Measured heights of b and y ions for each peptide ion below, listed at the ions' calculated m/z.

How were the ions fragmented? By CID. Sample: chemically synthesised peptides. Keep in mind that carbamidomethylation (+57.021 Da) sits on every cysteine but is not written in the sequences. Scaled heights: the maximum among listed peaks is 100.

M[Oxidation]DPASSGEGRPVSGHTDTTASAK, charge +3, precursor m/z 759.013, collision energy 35
263.07 / 6 b2
305.18 / 1 y3
347.17 / 1 y7^2+
360.12 / 1 b3
376.22 / 1 y4
431.16 / 4 b4
466.23 / 2 y9^2+
477.27 / 1 y5
494.74 / 1 y10^2+
502.71 / 2 b10^2+
518.19 / 3 b5
538.25 / 2 y11^2+
551.24 / 1 b11^2+
578.31 / 5 y6
600.77 / 2 b12^2+
605.22 / 2 b6
636.31 / 8 y13^2+
644.29 / 4 b13^2+
662.24 / 1 b7
672.80 / 9 b14^2+
693.34 / 4 y7
714.37 / 7 y14^2+
741.33 / 29 b15^2+
742.88 / 21 y15^2+
791.29 / 3 b8
791.85 / 2 b16^2+
794.39 / 6 y8
835.91 / 21 y17^2+
848.31 / 1 b9
849.36 / 2 b17^2+
879.42 / 22 y18^2+
899.89 / 1 b18^2+
922.94 / 13 y19^2+
931.45 / 1 y9
950.41 / 1 b19^2+
958.46 / 8 y20^2+
985.93 / 1 b20^2+
988.47 / 4 y10
1004.41 / 1 b10
1006.99 / 100 y21^2+
1029.45 / 1 b21^2+
1064.96 / 10 b22^2+
1075.50 / 4 y11
1174.57 / 1 y12
1200.53 / 1 b12
1271.62 / 1 y13
1287.56 / 1 b13
1344.58 / 1 b14
1484.75 / 1 y15
1613.79 / 1 y16
1798.77 / 1 b18

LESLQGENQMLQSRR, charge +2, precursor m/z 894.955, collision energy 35
330.17 / 3 b3
331.22 / 1 y2
418.25 / 1 y3
443.25 / 1 b4
459.75 / 1 y7^2+
516.77 / 12 y8^2+
546.31 / 1 y4
571.31 / 2 b5
581.29 / 3 y9^2+
609.80 / 5 y10^2+
628.33 / 1 b6
659.39 / 1 y5
673.83 / 4 y11^2+
730.38 / 7 y12^2+
757.37 / 3 b7
773.89 / 100 y13^2+
790.44 / 3 y6
838.41 / 4 y14^2+
871.42 / 6 b8
918.49 / 2 y7
999.47 / 2 b9
1032.54 / 9 y8
1130.51 / 1 b10
1161.58 / 1 y9
1218.60 / 2 y10
1243.60 / 1 b11
1346.66 / 1 y11
1371.66 / 1 b12
1458.69 / 1 b13
1546.78 / 1 y13
1614.79 / 9 b14

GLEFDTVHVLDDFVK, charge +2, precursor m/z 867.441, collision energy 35
246.18 / 1 y2
300.16 / 2 b3
393.25 / 17 y3
418.23 / 1 y7^2+
447.22 / 2 b4
486.76 / 3 y8^2+
508.28 / 40 y4
536.30 / 1 y9^2+
556.29 / 1 b10^2+
562.25 / 5 b5
586.82 / 5 y10^2+
613.81 / 1 b11^2+
623.30 / 18 y5
644.33 / 6 y11^2+
663.30 / 6 b6
671.32 / 2 b12^2+
717.87 / 40 y12^2+
736.39 / 38 y6
762.37 / 11 b7
782.39 / 23 y13^2+
794.39 / 1 b14^2+
835.46 / 33 y7
838.93 / 4 y14^2+
899.43 / 19 b8
972.51 / 100 y8
998.49 / 34 b9
1071.58 / 21 y9
1111.58 / 17 b10
1172.63 / 28 y10
1226.61 / 49 b11
1287.66 / 19 y11
1341.63 / 30 b12
1434.73 / 10 y12
1488.70 / 11 b13
1563.77 / 3 y13
1587.77 / 18 b14

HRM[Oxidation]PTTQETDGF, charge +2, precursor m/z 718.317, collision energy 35
223.11 / 1 y2
294.17 / 15 b2
338.13 / 2 y3
439.18 / 9 y4
441.20 / 7 b3
538.26 / 1 b4
549.75 / 29 b9^2+
568.22 / 6 y5
607.27 / 100 b10^2+
635.78 / 27 b11^2+
639.30 / 6 b5
649.79 / 13 y11^2+
696.28 / 17 y6
740.35 / 3 b6
797.33 / 2 y7
868.41 / 5 b7
898.38 / 1 y8
995.43 / 11 y9
997.45 / 13 b8
1098.50 / 1 b9
1142.47 / 2 y10

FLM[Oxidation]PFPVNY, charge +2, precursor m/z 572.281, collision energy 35
182.08 / 22 y1
261.16 / 7 b2
296.12 / 23 y2
395.19 / 5 y3
408.20 / 21 b3
492.25 / 100 y4
505.25 / 3 b4
639.31 / 4 y5
652.32 / 88 b5
736.37 / 20 y6
749.37 / 3 b6
848.44 / 41 b7
883.40 / 2 y7
962.48 / 46 b8
996.49 / 1 y8

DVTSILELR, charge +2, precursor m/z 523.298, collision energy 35
175.12 / 4 y1
215.10 / 23 b2
288.20 / 22 y2
316.15 / 14 b3
322.21 / 1 y5^2+
365.73 / 1 y6^2+
403.18 / 5 b4
416.25 / 31 y7^2+
417.25 / 41 y3
465.78 / 1 y8^2+
516.27 / 6 b5
530.33 / 100 y4
629.35 / 27 b6
643.41 / 21 y5
730.45 / 34 y6
758.39 / 10 b7
831.49 / 97 y7
871.48 / 6 b8

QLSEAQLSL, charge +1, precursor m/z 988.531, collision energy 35
329.18 / 5 b3
332.22 / 1 y3
458.22 / 4 b4
460.28 / 9 y4
529.26 / 34 b5
531.31 / 5 y5
657.32 / 31 b6
660.36 / 4 y6
747.39 / 15 y7
770.40 / 100 b7
857.44 / 71 b8
860.47 / 2 y8